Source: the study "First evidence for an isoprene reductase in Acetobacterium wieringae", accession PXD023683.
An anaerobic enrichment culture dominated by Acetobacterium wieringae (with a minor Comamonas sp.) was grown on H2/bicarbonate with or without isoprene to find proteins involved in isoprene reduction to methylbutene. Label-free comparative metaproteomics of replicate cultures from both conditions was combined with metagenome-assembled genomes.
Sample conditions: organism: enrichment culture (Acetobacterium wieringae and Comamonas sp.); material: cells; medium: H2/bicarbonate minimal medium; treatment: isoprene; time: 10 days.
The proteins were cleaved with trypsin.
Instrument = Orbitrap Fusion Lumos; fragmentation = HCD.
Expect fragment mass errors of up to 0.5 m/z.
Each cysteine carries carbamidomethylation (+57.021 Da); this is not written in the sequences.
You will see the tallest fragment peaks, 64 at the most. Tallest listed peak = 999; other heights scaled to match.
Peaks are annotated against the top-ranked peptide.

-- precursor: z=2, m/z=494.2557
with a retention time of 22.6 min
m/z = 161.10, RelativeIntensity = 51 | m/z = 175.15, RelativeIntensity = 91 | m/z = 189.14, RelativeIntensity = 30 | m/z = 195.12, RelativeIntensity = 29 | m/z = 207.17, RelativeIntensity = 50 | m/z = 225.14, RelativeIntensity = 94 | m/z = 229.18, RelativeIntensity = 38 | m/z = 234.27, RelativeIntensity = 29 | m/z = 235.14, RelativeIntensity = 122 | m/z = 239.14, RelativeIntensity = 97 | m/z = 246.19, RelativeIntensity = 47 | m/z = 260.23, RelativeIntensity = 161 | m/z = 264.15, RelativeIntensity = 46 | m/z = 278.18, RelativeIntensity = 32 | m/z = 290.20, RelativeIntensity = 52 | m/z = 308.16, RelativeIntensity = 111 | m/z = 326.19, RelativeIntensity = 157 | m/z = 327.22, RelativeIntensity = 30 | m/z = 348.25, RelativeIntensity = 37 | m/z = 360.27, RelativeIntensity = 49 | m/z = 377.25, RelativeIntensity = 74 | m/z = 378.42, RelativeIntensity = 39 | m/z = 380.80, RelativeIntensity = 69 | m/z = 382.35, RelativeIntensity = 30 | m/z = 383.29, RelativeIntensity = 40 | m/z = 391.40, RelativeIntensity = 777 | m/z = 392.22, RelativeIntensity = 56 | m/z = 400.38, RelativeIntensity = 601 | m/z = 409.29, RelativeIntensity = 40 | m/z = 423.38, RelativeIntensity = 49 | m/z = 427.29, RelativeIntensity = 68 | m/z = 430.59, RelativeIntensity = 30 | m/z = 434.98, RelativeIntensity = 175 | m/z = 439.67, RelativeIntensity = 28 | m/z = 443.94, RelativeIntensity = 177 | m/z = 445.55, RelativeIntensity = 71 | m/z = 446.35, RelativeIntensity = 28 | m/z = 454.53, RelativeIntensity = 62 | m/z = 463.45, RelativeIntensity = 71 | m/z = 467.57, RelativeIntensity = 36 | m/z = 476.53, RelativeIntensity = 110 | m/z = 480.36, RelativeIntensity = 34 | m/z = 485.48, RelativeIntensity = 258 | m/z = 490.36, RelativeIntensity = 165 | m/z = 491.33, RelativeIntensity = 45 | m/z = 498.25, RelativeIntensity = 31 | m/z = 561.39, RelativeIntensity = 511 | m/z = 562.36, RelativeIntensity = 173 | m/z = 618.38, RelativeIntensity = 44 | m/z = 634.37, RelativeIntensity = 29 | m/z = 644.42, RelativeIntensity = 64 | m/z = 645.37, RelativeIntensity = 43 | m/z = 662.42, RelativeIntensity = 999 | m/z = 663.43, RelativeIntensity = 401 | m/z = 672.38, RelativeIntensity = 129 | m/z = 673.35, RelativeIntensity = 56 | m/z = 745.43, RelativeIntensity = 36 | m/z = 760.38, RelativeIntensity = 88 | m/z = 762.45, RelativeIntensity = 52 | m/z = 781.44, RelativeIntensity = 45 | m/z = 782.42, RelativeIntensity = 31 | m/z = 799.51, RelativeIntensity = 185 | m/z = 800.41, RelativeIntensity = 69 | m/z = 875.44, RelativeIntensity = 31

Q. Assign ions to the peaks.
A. 161.10 -> a2; 175.15 -> y1; 189.14 -> b2; 229.18 -> y2-NH3; 246.19 -> y2; 308.16 -> b3-H2O; 326.19 -> b3; 360.27 -> y3-NH3; 377.25 -> y3; 391.40 -> y7-H2O^2; 400.38 -> y7^2; 409.29 -> b4-H2O; 427.29 -> b4; 434.98 -> y8-H2O^2; 443.94 -> y8^2; 480.36 -> b5-H2O; 485.48 -> p-H2O^2; 490.36 -> y4; 491.33 -> y4+i; 498.25 -> b5; 561.39 -> y5; 562.36 -> y5+i; 644.42 -> y6-H2O; 662.42 -> y6; 663.43 -> y6+i; 781.44 -> y7-H2O; 799.51 -> y7; 800.41 -> y7+i

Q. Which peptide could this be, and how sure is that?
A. TSHTAIMAR
Certainty: 99%

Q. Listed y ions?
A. y1, y2, y3, y4, y5, y6, y7 and y8.

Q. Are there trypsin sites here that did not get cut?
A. No missed sites.